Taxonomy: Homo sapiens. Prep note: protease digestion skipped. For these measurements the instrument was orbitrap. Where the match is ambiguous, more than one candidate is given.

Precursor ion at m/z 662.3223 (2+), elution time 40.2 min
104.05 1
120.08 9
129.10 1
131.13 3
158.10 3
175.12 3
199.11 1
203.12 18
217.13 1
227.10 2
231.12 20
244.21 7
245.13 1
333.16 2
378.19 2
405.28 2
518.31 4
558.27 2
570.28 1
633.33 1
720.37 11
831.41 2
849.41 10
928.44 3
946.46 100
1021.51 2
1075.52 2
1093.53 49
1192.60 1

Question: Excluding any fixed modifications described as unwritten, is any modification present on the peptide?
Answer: No, none to report.

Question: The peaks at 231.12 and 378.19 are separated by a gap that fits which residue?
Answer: Difference 147.07, in line with phenylalanine (F) (residue mass 147.07).

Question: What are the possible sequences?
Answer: MVFPESDSQKR, probability 0.99

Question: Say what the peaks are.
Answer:
y1 +R 175.12
y4 +SQK 518.31
y5 +D 633.33
y6 +S 720.37
y7 +E 849.41
y8 +P 946.46
y9 +F 1093.53
y10 +V 1192.60
b2 +MV 231.12
b3 +F 378.19
y7-H2O 831.41
y9-H2O 1075.52
a2 203.12
int PE-CO 199.11
int FP-CO 217.13
int PE 227.10
int FP 245.13
imm(M) 104.05
imm(F) 120.08

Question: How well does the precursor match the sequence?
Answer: Calculation gives m/z 662.3217, hence an error of +0.9 ppm.